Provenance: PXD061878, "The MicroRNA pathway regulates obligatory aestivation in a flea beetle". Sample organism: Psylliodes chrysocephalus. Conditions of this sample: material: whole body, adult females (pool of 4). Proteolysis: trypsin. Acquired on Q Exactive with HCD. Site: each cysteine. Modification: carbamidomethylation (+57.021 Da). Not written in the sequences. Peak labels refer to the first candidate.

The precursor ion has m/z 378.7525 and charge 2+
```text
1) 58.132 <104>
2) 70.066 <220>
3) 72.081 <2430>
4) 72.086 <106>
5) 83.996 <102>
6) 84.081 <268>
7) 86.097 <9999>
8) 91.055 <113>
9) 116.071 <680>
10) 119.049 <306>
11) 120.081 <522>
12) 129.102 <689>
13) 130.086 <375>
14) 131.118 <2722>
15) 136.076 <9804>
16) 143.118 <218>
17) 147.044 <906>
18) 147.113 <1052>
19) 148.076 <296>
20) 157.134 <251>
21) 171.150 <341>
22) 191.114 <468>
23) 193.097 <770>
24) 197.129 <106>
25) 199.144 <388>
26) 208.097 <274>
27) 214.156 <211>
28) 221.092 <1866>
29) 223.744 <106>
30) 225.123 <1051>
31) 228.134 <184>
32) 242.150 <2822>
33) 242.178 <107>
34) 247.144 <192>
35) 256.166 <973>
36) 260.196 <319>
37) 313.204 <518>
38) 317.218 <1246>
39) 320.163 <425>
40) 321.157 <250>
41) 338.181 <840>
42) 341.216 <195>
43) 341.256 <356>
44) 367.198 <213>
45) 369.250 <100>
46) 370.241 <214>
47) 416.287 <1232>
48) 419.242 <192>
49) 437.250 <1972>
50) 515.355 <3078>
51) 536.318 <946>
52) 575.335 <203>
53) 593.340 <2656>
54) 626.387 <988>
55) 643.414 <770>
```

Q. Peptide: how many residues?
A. 7 residues long.

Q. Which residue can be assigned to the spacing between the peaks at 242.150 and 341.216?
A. Observed 99.066, residue mass 99.068, matched to valine (V).

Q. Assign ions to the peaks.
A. 147.11: y1 +K, 260.20: y2 +I, 317.22: y3 +G, 416.29: y4 +V, 515.36: y5 +V, 643.41: y6 +Q, 242.15: b2 +LQ, 341.22: b3 +V, 129.10: y1-H2O, 130.09: y1-NH3, 626.39: y6-NH3, 225.12: b2-NH3, 214.16: a2, 370.24: precursor-NH3^2+, 171.15: int VV-CO, 199.14: int VV, 228.13: int QV, 256.17: int VVG, 369.25: int VVGI, 72.08: immonium V, 84.08: immonium K-NH3, 86.10: immonium L/I

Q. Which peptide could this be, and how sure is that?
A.
- LQVVGIK 0.99